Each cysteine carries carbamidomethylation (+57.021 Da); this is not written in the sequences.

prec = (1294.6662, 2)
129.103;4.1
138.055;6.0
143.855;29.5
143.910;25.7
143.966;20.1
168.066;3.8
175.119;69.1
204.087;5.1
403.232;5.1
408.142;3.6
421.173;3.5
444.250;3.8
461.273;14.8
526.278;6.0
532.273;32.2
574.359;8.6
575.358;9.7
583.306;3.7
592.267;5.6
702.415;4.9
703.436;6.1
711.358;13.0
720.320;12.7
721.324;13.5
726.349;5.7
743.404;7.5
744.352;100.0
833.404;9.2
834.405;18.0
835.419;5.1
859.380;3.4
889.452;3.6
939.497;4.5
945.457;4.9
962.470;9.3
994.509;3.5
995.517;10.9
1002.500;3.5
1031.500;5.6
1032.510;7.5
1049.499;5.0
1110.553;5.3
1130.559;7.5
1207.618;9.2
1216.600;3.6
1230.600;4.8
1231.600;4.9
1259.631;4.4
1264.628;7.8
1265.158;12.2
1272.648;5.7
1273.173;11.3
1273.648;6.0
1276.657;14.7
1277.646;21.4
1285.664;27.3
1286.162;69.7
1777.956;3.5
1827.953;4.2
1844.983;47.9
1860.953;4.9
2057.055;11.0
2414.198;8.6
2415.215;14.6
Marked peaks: 175.119 -> y1 +R, 403.232 -> y3 +LD, 532.273 -> y4 +E, 744.352 -> y6 +PD, 859.380 -> y7 +D, 939.497 -> y16 2+, 526.278 -> b5, 583.306 -> b6 +G, 711.358 -> b7 +Q, 945.457 -> b9 +PH, 1032.510 -> b10 +S, 1844.983 -> b17, 2057.055 -> b19 +PD, 2414.198 -> b22 +ELD, 1207.618 -> b22 2+, 726.349 -> y6-H2O, 1110.553 -> y9-H2O, 1860.953 -> y16-NH3, 994.509 -> y17-H2O 2+, 1216.600 -> b12-H2O, 1827.953 -> b17-NH3, 1285.664 -> p-H2O 2+, 1286.162 -> p-NH3 2+, 2415.215 -> b22 M+1
Putative IDs:
#1 FGAHLGQPHSTTIIIRDPDELDR (90%)
Theoretical neutral mass: 2587.3143 Da
Mass error: +1.4 ppm
Bonds covered: 10 of 22
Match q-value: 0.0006
Measured neutral mass: 2587.318 Da

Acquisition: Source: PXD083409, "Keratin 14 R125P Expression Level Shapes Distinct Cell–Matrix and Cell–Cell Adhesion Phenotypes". The sample under study is from Homo sapiens. Recorded for this sample: material: integrin adhesion complexes from keratinocytes; time: 72 h culture; extract: DTBP-crosslinked integrin adhesion complex isolation, in-gel trypsin digestion. Peptides were generated by digestion with trypsin. Instrument = Q Exactive HF.